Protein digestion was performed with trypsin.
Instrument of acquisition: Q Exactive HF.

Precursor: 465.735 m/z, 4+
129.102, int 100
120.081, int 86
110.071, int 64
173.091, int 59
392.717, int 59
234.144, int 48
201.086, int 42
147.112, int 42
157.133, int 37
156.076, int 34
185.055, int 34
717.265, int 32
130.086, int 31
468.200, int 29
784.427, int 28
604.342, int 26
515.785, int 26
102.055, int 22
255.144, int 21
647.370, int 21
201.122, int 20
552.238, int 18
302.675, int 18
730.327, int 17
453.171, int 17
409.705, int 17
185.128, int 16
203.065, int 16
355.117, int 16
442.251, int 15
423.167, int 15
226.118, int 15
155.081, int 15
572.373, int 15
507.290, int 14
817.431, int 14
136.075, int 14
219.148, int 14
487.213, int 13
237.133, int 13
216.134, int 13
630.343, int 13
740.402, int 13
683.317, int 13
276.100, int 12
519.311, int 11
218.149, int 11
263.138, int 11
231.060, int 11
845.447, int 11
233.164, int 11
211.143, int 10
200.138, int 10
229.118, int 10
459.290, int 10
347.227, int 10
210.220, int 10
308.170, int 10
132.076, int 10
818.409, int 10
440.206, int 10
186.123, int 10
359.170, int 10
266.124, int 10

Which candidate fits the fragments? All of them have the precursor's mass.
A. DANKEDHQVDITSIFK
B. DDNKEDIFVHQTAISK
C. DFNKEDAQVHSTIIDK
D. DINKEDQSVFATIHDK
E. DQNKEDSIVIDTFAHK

Option B: DDNKEDIFVHQTAISK. A count of matched b and y ions gives 1 for A, 11 for B, 1 for C, 2 for D and 1 for E.

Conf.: high
Ions assigned: 102.055 = immonium E, 110.071 = immonium H, 120.081 = immonium F, 129.102 = y1-H2O, 130.086 = y1-NH3, 147.112 = y1, 201.122 = y4-NH3(2+), 203.065 = a2, 216.134 = y2-H2O, 231.060 = b2, 234.144 = y2, 347.227 = y3, 392.717 = y7(2+), 442.251 = y8(2+), 487.213 = internal DNKE, 515.785 = y9(2+), 519.311 = y5, 630.343 = y6-NH3, 647.370 = y6, 717.265 = b6, 784.427 = y7